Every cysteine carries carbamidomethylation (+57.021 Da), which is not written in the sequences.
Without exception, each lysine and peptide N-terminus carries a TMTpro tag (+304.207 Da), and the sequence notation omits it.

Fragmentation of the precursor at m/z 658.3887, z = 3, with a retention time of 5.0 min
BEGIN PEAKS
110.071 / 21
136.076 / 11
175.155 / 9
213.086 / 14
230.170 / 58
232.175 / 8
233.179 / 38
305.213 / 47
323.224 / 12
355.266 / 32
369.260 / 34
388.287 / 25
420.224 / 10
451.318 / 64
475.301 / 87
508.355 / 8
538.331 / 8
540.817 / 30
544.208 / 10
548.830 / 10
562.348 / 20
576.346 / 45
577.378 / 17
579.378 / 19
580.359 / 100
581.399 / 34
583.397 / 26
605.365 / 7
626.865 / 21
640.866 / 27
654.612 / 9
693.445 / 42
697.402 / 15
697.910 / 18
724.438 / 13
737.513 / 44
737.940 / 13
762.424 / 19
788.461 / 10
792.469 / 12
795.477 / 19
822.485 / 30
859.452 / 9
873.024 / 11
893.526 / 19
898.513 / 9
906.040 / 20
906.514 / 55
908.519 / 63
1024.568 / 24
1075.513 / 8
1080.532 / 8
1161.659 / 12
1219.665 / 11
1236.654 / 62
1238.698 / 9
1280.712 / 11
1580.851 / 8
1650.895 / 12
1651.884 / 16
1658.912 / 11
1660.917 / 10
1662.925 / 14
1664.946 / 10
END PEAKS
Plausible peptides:
- KPDMAEIEK [almost certain, 99%]
PTMs: only the fixed ones
Elemental formula: C69[13C]21H152N14[15N]6O25S
Matched intensity: 49%
Bonds covered: 7 of 8
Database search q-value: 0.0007
Protein match: Thymosin beta-4 (TMSB4X, P62328)
Species: Homo sapiens
Specificity: one end was not made by the enzyme
Order taken from the database: P2-D3
Ion assignments:
BEGIN PEAKS
110.071 / 21 <n/a>
136.076 / 11 <n/a>
175.155 / 9 <n/a>
213.086 / 14 <int(PD)>
230.170 / 58 <n/a>
232.175 / 8 <n/a>
233.179 / 38 <n/a>
305.213 / 47 <cleaved tag>
323.224 / 12 <n/a>
355.266 / 32 <n/a>
369.260 / 34 <b1 2+>
388.287 / 25 <n/a>
420.224 / 10 <n/a>
451.318 / 64 <y1>
475.301 / 87 <b3 2+>
508.355 / 8 <n/a>
538.331 / 8 <n/a>
540.817 / 30 <b4 2+>
544.208 / 10 <int(PDMAE)>
548.830 / 10 <n/a>
562.348 / 20 <y2-H2O>
576.346 / 45 <b5 2+>
577.378 / 17 <n/a>
579.378 / 19 <n/a>
580.359 / 100 <y2>
581.399 / 34 <n/a>
583.397 / 26 <n/a>
605.365 / 7 <n/a>
626.865 / 21 <n/a>
640.866 / 27 <b6 2+>
654.612 / 9 <n/a>
693.445 / 42 <y3>
697.402 / 15 <b7 2+>
697.910 / 18 <b7 2+ iso1>
724.438 / 13 <n/a>
737.513 / 44 <b1>
737.940 / 13 <n/a>
762.424 / 19 <n/a>
788.461 / 10 <n/a>
792.469 / 12 <n/a>
795.477 / 19 <n/a>
822.485 / 30 <y4>
859.452 / 9 <n/a>
873.024 / 11 <n/a>
893.526 / 19 <y5>
898.513 / 9 <n/a>
906.040 / 20 <n/a>
906.514 / 55 <n/a>
908.519 / 63 <n/a>
1024.568 / 24 <y6>
1075.513 / 8 <n/a>
1080.532 / 8 <n/a>
1161.659 / 12 <n/a>
1219.665 / 11 <n/a>
1236.654 / 62 <y8>
1238.698 / 9 <n/a>
1280.712 / 11 <b6>
1580.851 / 8 <n/a>
1650.895 / 12 <n/a>
1651.884 / 16 <n/a>
1658.912 / 11 <n/a>
1660.917 / 10 <n/a>
1662.925 / 14 <n/a>
1664.946 / 10 <n/a>
END PEAKS

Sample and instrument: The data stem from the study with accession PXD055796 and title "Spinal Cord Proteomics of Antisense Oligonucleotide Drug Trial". The sample was sourced from Homo sapiens. Sample details: run type: fraction series; material: spinal cord tissue; extract: high-pH reversed-phase peptide fraction; fraction: 87. Cleaved with trypsin. Instrument: Orbitrap Astral, HCD.